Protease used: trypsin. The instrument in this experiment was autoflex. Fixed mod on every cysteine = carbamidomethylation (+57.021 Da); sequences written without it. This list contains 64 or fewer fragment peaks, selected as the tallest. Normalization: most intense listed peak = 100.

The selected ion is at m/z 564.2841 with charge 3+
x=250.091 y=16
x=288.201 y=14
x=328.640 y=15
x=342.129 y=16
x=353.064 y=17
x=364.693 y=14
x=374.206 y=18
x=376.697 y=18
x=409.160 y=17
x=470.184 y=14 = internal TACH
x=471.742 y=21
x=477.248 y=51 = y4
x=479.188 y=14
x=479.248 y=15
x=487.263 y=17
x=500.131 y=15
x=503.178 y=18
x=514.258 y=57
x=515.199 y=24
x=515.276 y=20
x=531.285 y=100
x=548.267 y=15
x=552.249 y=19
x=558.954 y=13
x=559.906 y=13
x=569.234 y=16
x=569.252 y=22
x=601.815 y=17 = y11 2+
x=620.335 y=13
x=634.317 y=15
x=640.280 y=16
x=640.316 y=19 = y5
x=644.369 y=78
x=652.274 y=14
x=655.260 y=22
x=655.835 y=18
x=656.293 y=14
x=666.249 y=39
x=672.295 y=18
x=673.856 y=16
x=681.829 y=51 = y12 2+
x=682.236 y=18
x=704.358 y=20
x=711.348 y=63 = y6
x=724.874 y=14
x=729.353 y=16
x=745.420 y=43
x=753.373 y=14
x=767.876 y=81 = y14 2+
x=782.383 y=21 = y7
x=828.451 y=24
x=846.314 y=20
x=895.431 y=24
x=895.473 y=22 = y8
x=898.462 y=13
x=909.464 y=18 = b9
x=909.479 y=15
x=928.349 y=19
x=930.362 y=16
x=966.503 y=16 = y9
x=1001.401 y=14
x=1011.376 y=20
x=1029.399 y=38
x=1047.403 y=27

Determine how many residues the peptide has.
Peptide length = 16 residues.

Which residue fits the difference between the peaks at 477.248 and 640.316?
Difference 163.068, in line with tyrosine (Y) (residue mass 163.063).

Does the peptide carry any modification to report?
Modifications to report: none.

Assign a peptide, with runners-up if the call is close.
GVTACHVALAAYLCGK
Confidence: 0.99
Next best: none close

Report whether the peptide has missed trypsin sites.
None present.

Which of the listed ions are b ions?
b9.

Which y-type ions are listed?
y4, y5, y6, y7, y8, y9, y11, y12 and y14.